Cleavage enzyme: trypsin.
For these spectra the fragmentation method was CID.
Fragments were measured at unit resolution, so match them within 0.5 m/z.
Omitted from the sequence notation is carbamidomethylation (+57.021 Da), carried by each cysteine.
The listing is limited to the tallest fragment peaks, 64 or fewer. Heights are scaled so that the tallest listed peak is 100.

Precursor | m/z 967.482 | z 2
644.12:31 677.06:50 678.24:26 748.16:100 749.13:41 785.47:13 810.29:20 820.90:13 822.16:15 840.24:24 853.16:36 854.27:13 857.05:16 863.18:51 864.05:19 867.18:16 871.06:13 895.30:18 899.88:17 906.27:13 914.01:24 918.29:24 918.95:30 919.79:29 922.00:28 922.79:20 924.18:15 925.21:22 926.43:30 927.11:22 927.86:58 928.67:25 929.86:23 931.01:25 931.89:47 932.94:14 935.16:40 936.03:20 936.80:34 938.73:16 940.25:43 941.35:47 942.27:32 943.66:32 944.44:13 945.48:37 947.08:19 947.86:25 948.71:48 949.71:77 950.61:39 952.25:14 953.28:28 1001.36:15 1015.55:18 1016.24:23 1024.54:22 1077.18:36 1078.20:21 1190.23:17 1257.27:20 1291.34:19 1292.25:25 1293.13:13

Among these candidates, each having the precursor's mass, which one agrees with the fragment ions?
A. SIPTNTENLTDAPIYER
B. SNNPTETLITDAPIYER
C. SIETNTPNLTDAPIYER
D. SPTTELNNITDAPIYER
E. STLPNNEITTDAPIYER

Answer: B
Ion types: b and y; matched: 8 for A, 11 for B, 8 for C, 7 for D and 5 for E.

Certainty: 0.99
Ion assignments: y5 = 677.06, y6 = 748.16, y7 = 863.18, y9 = 1077.18, y10 = 1190.23, y11 = 1291.34, b8 = 857.05, b12 = 1257.27, b8-NH3 = 840.24, b9-H2O = 952.25, b9-NH3 = 953.28, y5 M+1 = 678.24, y6 M+1 = 749.13, y7 M+1 = 864.05, y9 M+1 = 1078.20